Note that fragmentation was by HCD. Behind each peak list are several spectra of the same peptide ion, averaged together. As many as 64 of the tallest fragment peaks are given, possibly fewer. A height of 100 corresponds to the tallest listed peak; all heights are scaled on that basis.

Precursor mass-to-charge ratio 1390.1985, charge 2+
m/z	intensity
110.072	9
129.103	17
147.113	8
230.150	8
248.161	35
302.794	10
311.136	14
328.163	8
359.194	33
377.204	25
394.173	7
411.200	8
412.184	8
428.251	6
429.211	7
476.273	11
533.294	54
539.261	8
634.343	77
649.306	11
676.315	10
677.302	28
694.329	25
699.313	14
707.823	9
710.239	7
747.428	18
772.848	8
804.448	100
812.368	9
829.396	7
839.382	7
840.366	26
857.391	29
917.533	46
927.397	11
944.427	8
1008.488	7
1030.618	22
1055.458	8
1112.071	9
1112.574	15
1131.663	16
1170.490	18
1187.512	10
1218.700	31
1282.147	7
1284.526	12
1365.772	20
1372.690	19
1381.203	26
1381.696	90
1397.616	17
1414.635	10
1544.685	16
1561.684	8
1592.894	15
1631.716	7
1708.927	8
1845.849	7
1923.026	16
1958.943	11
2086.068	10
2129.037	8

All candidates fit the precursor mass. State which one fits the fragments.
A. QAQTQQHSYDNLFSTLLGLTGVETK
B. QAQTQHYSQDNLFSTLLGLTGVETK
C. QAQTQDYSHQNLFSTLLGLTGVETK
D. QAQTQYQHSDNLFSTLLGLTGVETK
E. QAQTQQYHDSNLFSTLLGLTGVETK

QAQTQHYSQDNLFSTLLGLTGVETK, candidate B.

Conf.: 0.99
Peak assignments:
y1: 147.113
y2: 248.161
y3: 377.204
y4: 476.273
y5: 533.294
y6: 634.343
y7: 747.428
y8: 804.448
y9: 917.533
y10: 1030.618
y11: 1131.663
y12: 1218.700
y13: 1365.772
y15: 1592.894
y18: 1923.026
y19: 2086.068
y20^2+: 1112.071
b3: 328.163
b4: 429.211
b6: 694.329
b7: 857.391
b8: 944.427
b10: 1187.512
b12: 1414.635
b12^2+: 707.823
y1-18: 129.103
y2-18: 230.150
y3-18: 359.194
y23-17^2+: 1282.147
b3-17: 311.136
b4-18: 411.200
b4-17: 412.184
b5-18: 539.261
b6-18: 676.315
b6-17: 677.302
b7-18: 839.382
b7-17: 840.366
b8-17: 927.397
b9-17: 1055.458
b10-17: 1170.490
b11-17: 1284.526
b12-17: 1397.616
b12-17^2+: 699.313
b13-17: 1544.685
b13-17^2+: 772.848
b14-17: 1631.716
b16-17: 1845.849
b17-17: 1958.943
b18-17^2+: 1008.488
b19-17: 2129.037
a7: 829.396
p-18^2+: 1381.203
p-17^2+: 1381.696
immonium H: 110.072
y20^2+ isotope: 1112.574